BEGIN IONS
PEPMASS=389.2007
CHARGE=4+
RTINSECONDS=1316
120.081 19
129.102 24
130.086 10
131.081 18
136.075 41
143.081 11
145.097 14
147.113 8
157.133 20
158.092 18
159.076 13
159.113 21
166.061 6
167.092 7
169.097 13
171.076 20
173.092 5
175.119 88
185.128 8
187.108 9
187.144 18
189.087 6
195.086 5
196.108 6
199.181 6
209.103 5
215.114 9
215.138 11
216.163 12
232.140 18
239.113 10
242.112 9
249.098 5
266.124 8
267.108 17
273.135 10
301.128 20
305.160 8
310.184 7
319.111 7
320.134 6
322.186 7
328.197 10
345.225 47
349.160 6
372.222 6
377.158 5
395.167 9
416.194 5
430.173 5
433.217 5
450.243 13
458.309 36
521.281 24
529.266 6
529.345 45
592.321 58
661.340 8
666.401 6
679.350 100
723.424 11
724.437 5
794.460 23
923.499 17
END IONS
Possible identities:
#1 ASTAYHEAGHAIIGR, 99%
Formula: C67H104N22O21; Calculated monoisotopic mass: 1552.7746 Da; Mass error: -0.6 ppm; Explained intensity: 42%; Backbone bonds with an ion: 10 of 14; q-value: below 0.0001; Protein's organism: Proteus mirabilis; Precursor neutral mass: 1552.774 Da; Residues the ladder does not order: A1-S2, T3-H6
Assigned peaks:
  131.081 a2
  136.075 Y immonium
  158.092 y1-NH3
  159.076 b2
  175.119 y1
  215.114 y2-NH3
  232.140 y2
  242.112 b3-H2O
  266.124 int. AGH
  322.186 int. HAI
  328.197 y3-NH3
  345.225 y3
  395.167 int. HEAG
  430.173 int. YHE
  458.309 y4
  529.345 y5
  666.401 y6
  723.424 y7
  794.460 y8
  923.499 y9

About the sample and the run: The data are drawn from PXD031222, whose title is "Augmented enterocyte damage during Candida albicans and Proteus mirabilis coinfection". Species listed for the study: Candida albicans and Proteus mirabilis HI4320. The sample: strain: HI4320; medium: KBM cell culture medium; treatment: none (unconditioned medium); time: 5 h. Proteins were subjected to digestion with trypsin. For these measurements the instrument was Q Exactive HF.